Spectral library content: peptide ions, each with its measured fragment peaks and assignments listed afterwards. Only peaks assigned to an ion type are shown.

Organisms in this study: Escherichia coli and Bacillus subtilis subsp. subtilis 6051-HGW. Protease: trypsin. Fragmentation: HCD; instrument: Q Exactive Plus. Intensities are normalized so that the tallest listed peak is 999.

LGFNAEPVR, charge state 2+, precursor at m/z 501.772
70.066 126 imm. P
72.081 143 imm. V
84.045 26 imm. E-18
86.097 950 imm. L/I
87.056 36 imm. N
120.081 999 imm. F
143.118 50 a_2
171.113 58 b_2
175.118 182 y_1
177.103 95 internal-GF-28
197.128 27 internal-PV
205.096 26 internal-GF
262.118 112 internal-FN
318.182 25 b_3
354.212 29 y_3-17
371.239 401 y_3
415.199 36 b_4-17
571.321 365 y_5
668.336 41 y_6-17
685.359 453 y_6
832.422 36 y_7
889.447 129 y_8
How sure: high, 99%